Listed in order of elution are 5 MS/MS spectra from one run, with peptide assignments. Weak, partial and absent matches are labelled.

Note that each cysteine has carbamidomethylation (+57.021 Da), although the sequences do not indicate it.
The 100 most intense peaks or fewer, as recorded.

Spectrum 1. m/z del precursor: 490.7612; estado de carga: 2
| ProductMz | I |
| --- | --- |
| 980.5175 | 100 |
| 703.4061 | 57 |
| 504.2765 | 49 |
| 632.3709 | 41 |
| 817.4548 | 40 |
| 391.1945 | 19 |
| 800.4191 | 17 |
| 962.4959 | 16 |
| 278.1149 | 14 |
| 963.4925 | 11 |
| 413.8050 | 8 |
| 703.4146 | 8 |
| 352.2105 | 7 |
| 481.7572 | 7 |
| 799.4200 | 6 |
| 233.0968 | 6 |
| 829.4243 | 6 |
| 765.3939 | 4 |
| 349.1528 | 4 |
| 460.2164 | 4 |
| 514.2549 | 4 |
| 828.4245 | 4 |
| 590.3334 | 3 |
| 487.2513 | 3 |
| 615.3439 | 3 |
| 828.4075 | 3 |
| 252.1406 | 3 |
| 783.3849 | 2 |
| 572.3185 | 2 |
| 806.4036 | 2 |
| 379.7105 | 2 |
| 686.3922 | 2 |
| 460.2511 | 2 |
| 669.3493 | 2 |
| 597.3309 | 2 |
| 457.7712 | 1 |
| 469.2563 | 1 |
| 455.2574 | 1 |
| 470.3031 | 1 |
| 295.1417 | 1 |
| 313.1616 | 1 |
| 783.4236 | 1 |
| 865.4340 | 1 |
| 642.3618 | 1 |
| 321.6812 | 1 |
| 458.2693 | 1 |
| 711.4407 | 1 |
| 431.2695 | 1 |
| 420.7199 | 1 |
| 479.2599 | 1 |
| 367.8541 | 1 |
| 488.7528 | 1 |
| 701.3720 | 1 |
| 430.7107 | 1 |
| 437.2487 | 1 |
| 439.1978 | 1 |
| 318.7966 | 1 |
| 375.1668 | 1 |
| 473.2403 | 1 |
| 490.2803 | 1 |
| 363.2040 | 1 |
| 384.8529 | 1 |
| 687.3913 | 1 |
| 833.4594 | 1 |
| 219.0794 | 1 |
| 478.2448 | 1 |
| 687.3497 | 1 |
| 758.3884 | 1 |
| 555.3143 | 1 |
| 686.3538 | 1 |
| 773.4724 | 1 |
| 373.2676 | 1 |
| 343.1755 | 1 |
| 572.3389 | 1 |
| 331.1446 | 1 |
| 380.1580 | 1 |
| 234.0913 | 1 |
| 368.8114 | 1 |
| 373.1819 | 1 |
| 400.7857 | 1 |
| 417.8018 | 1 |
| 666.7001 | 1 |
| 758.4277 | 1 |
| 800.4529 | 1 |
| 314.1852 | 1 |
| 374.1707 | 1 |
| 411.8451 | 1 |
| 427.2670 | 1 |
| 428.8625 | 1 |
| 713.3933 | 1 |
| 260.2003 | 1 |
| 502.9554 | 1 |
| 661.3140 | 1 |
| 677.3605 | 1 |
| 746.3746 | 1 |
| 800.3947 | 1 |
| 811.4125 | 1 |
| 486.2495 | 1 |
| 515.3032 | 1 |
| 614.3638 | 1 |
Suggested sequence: YNAKLSER, 99%
Theoretical neutral mass: 979.5087 Da
From protein: Outer membrane protein (CCNA_03609, A0A0H3CCM9)
Annotated peaks:
  980.5175 parent
  703.4061 y6
  504.2765 y4
  632.3709 y5
  817.4548 y7
  391.1945 y3
  800.4191 y7-NH3
  278.1149 b2
  352.2105 y6++
  481.7572 parent-H2O++
  349.1528 b3
  460.2164 b4-NH3
  590.3334 b5
  487.2513 y4-NH3
  615.3439 y5-NH3
  572.3185 b5-H2O
  806.4036 b7
  686.3922 y6-NH3
  687.3913 y6-NH3 M+1
  331.1446 b3-H2O
  373.1819 y3-H2O
  314.1852 internal-NAK
  374.1707 y3-NH3
  427.2670 internal-NAKL
  677.3605 b6
  614.3638 y5-H2O

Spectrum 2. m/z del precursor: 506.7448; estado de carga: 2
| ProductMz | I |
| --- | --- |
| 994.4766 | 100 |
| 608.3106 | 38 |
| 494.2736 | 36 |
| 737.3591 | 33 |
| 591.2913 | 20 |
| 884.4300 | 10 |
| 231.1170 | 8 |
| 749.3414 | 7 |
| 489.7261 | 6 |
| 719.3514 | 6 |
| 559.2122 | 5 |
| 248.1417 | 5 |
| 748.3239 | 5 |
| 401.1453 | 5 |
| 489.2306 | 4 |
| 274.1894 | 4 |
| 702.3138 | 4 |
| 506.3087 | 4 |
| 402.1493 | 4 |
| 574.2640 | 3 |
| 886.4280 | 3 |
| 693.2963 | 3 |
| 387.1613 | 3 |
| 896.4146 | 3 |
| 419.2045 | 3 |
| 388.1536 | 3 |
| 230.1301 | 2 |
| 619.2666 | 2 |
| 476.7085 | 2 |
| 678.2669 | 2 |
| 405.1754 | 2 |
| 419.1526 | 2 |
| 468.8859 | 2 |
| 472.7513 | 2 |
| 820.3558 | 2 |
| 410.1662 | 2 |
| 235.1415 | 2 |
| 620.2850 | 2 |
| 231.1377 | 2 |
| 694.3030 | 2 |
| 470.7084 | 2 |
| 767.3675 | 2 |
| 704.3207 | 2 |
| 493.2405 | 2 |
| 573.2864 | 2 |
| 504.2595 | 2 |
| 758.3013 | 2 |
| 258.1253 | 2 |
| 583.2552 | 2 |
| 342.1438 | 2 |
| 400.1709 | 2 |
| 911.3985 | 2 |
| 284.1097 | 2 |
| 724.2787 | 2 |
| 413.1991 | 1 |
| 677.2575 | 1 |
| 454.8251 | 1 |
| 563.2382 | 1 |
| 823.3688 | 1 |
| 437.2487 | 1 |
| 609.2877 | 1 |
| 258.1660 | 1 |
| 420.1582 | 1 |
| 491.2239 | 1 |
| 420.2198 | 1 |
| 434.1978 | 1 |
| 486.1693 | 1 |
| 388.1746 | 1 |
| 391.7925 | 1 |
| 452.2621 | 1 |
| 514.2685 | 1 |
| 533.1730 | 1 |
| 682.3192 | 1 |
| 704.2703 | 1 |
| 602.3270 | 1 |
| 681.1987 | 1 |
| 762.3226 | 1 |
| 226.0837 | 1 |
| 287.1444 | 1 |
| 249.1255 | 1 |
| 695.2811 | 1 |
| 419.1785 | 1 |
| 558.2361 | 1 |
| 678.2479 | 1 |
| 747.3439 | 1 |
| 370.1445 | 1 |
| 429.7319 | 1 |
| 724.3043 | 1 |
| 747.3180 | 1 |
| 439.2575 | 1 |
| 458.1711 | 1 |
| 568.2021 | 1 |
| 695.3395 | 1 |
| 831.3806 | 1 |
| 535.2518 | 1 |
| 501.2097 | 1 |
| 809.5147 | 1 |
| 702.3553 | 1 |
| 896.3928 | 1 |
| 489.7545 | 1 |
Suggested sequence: QFENGYVR, 99%
Theoretical neutral mass: 1011.4774 Da
From protein: TonB-dependent receptor (CCNA_03096, A0A0H3CC95)
Annotated peaks:
  608.3106 y5
  494.2736 y4
  737.3591 y6
  591.2913 y5-NH3
  884.4300 y7
  719.3514 y6-H2O
  559.2122 b5-NH3
  248.1417 a2
  274.1894 y2
  387.1613 b3-H2O
  388.1536 b3-NH3
  405.1754 b3
  820.3558 b7-H2O
  258.1253 b2-H2O
  437.2487 y3
  420.2198 y3-NH3
  434.1978 y7-NH3++
  558.2361 b5-H2O
  501.2097 b4-H2O

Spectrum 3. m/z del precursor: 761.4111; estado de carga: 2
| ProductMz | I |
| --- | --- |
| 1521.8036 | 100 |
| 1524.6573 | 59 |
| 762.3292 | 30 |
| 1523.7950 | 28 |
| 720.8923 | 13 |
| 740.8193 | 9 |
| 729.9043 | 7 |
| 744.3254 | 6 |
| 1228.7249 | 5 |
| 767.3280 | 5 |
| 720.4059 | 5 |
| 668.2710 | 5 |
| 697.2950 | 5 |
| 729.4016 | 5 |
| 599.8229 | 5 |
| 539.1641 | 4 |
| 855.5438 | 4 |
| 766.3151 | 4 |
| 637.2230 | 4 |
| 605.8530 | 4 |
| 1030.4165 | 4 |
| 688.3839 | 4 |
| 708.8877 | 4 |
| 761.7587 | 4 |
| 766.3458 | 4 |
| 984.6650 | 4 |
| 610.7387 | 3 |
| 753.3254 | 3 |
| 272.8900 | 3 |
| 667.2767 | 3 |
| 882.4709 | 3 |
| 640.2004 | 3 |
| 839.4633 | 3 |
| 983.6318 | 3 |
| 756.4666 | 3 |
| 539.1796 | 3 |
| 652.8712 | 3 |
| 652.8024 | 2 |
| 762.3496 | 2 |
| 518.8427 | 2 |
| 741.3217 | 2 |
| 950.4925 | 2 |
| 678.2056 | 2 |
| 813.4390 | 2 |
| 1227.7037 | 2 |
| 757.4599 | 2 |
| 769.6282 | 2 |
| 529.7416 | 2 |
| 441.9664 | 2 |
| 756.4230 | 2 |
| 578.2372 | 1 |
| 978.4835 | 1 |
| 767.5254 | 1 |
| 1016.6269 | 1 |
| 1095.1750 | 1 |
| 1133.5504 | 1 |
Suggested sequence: FM[Oxidation]EDKVLVNVGVR, 90%
Theoretical neutral mass: 1520.8021 Da
From protein: TonB-dependent receptor (CCNA_00210, A0A0H3C4Q2)
Annotated peaks:
  1521.8036 parent
  855.5438 y8
  605.8530 y11-NH3++
  766.3458 b6
  667.2767 b5
  983.6318 y9
  756.4666 y7
  539.1796 b4
  1227.7037 y11
  978.4835 b8

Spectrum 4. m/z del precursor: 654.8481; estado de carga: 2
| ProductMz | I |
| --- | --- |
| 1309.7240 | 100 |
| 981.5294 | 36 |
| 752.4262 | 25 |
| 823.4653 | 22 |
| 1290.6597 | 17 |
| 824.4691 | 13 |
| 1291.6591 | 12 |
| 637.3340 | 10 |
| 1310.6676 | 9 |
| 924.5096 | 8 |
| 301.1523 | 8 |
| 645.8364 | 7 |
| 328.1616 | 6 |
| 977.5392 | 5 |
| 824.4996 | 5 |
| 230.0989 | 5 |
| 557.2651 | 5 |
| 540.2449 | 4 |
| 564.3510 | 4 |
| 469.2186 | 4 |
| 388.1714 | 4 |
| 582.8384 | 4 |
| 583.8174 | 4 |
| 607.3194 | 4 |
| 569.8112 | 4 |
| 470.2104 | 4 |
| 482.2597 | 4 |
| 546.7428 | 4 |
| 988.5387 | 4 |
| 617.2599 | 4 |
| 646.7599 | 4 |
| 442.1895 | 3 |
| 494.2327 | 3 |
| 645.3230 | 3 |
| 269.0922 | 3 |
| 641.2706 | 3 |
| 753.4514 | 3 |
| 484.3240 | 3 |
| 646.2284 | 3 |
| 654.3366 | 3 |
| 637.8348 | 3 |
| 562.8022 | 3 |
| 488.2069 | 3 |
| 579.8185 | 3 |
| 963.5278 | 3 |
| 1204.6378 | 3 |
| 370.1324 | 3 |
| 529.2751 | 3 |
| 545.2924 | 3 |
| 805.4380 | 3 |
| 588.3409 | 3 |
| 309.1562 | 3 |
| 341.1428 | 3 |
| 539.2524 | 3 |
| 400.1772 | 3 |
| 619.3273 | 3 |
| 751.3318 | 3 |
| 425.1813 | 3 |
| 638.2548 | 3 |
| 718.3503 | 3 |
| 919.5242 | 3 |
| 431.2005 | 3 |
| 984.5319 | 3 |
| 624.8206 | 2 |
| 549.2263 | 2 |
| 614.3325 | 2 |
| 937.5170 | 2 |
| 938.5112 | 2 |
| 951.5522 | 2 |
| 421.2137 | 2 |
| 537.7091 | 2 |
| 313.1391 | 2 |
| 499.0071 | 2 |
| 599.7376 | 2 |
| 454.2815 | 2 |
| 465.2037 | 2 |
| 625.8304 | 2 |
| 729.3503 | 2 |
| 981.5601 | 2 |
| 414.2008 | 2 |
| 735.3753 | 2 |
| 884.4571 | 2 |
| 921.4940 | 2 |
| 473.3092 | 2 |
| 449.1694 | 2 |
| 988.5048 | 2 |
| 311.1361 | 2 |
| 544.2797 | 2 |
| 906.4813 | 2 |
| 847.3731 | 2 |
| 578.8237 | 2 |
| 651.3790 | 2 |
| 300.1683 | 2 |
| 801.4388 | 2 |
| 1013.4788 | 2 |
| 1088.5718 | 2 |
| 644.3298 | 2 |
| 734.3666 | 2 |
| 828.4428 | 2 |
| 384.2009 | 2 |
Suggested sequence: NGGVGTATSLYIR, 99%
Theoretical neutral mass: 1307.6834 Da
From protein: Vitamin B12 receptor (CCNA_01826, A0A0H3C7I0)
Annotated peaks:
  981.5294 y9
  752.4262 y6
  823.4653 y7
  824.4691 y7 M+1
  924.5096 y8
  645.8364 parent-H2O++
  328.1616 b4
  557.2651 b7
  564.3510 y4
  482.2597 y9-H2O++
  963.5278 y9-H2O
  539.2524 b7-H2O
  311.1361 b4-NH3
  651.3790 y5

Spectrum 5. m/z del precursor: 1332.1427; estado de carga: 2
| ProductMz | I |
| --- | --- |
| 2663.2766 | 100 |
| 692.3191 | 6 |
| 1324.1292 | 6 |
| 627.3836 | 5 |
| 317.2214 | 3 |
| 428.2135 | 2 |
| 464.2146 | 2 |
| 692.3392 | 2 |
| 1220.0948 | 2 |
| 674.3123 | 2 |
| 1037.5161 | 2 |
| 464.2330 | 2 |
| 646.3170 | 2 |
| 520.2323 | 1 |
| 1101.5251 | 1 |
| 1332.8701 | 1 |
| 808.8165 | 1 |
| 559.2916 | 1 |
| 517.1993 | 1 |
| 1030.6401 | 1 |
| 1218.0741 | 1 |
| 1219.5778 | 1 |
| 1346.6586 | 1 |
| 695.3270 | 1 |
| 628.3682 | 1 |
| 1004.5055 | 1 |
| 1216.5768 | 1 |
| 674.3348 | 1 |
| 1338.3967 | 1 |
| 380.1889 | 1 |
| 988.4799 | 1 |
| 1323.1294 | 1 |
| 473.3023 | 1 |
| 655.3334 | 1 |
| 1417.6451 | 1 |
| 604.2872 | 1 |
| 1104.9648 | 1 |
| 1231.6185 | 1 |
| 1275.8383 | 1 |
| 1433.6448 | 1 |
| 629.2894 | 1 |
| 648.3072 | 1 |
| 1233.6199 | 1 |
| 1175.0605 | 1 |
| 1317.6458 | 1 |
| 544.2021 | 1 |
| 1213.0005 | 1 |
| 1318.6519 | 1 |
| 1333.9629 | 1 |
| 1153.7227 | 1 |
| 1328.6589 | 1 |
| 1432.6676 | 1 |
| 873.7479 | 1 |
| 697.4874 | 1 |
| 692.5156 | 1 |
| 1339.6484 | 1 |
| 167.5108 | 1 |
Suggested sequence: DISFGATPTDIIDSPFDDEPGGVGLK, 60%; or anything else, 40%
Annotated peaks:
  2663.2766 parent
  692.3191 b7
  627.3836 y7
  317.2214 y3
  674.3123 b7-H2O
  520.2323 b5
  1218.0741 y24++
  1346.6586 b13
  1323.1294 parent-H2O++
  473.3023 y5
  1231.6185 b12
  1317.6458 y13
  1318.6519 a13
  1328.6589 b13-H2O
  1432.6676 y14

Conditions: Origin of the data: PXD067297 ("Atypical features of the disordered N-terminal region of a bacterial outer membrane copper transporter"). The sample comes from Caulobacter vibrioides NA1000. Periplasmic/OM extraction with Zwittergent, FASP digestion with trypsin or trypsin/Glu-C, nanoElute C18 column, timsTOF Pro PASEF, Mascot search. Conditions of this sample: strain: NA1000; medium: PYE. The sample was digested using trypsin. Mass spectrometer used: timsTOF Pro.